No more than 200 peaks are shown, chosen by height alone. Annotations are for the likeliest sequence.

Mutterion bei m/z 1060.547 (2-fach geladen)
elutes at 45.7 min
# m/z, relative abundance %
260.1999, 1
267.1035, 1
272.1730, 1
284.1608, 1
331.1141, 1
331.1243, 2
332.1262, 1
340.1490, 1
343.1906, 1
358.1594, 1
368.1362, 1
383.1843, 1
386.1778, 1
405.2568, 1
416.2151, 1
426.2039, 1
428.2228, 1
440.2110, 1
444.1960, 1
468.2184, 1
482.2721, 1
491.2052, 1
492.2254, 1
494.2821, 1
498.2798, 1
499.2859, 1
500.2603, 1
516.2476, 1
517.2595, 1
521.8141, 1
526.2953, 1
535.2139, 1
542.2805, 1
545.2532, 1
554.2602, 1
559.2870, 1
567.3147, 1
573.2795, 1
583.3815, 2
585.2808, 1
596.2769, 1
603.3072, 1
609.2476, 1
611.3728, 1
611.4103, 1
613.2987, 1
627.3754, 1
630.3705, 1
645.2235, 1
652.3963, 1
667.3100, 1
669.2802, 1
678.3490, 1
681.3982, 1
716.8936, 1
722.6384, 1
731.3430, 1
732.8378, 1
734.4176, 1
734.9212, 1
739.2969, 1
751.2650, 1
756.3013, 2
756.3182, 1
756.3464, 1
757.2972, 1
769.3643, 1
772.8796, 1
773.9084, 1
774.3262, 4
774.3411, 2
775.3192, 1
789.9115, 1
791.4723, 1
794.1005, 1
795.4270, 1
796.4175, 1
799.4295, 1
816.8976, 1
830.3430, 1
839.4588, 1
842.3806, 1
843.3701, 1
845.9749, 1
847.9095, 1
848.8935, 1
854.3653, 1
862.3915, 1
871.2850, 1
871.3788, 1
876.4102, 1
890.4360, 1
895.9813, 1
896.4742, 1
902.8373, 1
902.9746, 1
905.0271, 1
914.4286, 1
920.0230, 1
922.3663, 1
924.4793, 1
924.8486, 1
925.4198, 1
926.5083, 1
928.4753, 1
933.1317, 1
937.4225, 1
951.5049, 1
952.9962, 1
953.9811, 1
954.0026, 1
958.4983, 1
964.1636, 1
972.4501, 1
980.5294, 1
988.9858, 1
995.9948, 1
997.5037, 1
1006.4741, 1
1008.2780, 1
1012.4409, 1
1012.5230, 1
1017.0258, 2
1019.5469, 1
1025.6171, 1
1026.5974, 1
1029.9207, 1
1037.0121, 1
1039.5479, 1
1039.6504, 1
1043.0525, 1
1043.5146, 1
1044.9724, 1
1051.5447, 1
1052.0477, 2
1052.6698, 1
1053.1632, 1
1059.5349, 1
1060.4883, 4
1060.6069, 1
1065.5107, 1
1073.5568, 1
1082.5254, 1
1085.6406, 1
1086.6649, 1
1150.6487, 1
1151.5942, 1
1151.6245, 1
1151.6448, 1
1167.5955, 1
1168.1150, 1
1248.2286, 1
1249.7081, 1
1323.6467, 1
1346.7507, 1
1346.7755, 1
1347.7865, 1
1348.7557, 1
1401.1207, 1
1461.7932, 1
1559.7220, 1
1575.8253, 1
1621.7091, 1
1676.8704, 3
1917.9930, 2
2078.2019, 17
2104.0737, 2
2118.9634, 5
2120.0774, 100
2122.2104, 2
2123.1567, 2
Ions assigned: 2120.08 p | 774.33 b7 | 1676.87 y14 | 1052.05 p-H2O++ isotope | 1017.03 y17++ | 1917.99 y16 | 331.12 b3 | 545.25 b5 | 756.32 b7-H2O | 795.43 y6 | 1051.54 p-H2O++ | 1461.79 y12 | 1346.75 y11 | 1249.71 y10 | 1065.51 b10-H2O | 1019.55 y8-H2O | 567.31 y4 | 1575.83 y13 | 517.26 a5 | 871.38 b8 | 426.20 b4-H2O
Leading candidate: SDQITNDPVILEDLYEKK
Chance of being right: 90%
PTMs: none
Bond coverage: 10 of 17
Source protein: Phospholipase C, phosphocholine-specific (D1632_18070, A0A3M7L658)
Location: 712-729
Protein's organism: Chryseobacterium nematophagum
Precursor neutral mass: 2119.079 Da
Stretches of unproven order: V9-E12, D13-L14, Y15-K18

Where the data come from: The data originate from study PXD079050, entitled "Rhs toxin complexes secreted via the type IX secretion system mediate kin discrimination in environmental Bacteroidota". The biological source of the sample is Chryseobacterium nematophagum. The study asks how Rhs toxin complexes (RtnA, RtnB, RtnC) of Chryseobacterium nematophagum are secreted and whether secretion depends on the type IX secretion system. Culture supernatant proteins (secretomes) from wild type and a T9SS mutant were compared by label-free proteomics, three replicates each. The sample: material: culture supernatant (secreted proteins); time: overnight culture; extract: TCA precipitation. For digestion, trypsin was used. Tandem mass spectra were obtained on timsTOF HT.